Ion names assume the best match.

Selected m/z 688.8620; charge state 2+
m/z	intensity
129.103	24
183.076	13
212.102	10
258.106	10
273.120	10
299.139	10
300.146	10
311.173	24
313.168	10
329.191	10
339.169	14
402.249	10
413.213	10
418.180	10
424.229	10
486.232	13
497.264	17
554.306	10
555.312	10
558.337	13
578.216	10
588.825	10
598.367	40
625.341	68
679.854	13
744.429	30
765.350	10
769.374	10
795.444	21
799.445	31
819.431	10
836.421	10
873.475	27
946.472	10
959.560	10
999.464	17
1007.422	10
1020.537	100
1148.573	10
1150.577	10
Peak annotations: {"558.34": "y5", "744.43": "y7 +SV", "873.48": "y8 +E", "1020.54": "y9 +F", "588.83": "y11++ +GV", "258.11": "b3 +EAG", "183.08": "b2-H2O", "339.17": "b4-H2O", "486.23": "b5-H2O", "679.85": "p-H2O++"}
Ranking:
* EAGVFESVRPTGK - firm, 99%
Modified residues: none; Elemental formula: C60H97N17O20; Mass error: -0.1 ppm; Order not fixed by the main ion series: E1-A2, S7-V8, R9-K13

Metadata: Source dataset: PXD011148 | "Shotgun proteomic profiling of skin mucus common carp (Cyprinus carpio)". The sample derives from Cyprinus carpio. Sample details: material: skin mucus; treatment: non-exposed control; group: non-exposed control. The digesting enzyme was trypsin. Measured on TripleTOF 5600.